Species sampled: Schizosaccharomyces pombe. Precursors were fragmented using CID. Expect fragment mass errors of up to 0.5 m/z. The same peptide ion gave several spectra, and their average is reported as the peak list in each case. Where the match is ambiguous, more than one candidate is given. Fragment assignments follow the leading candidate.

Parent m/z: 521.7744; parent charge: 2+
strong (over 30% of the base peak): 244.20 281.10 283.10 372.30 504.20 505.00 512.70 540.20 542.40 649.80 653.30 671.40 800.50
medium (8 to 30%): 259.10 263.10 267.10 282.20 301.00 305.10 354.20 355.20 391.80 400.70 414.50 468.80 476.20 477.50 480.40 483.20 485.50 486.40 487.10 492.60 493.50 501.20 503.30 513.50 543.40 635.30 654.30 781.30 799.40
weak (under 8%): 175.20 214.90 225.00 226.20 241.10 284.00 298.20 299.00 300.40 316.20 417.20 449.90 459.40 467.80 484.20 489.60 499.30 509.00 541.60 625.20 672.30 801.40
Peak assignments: y2 +PK at 244.20; y3 +Q at 372.30; y4 +L at 485.50; y5 +G at 542.40; y6 +E at 671.40; y7 +E at 800.50; b4 at 501.20; b7 +GLQ at 799.40; b3-H2O at 354.20; b4-H2O at 483.20; parent-H2O²⁺ at 512.70; y5+i at 543.40; y6+i at 672.30; y7+i at 801.40
Sequences that fit: {"EIEEGLQPK": 0.99}
Modified residues: none
Calculated mass: 1041.5342 Da
Intensity explained: 36%
Bond coverage: 6 of 8
Protein: Putative glycine dehydrogenase (decarboxylating), mitochondrial (gcv2, Q09785)
Protein positions: 958-966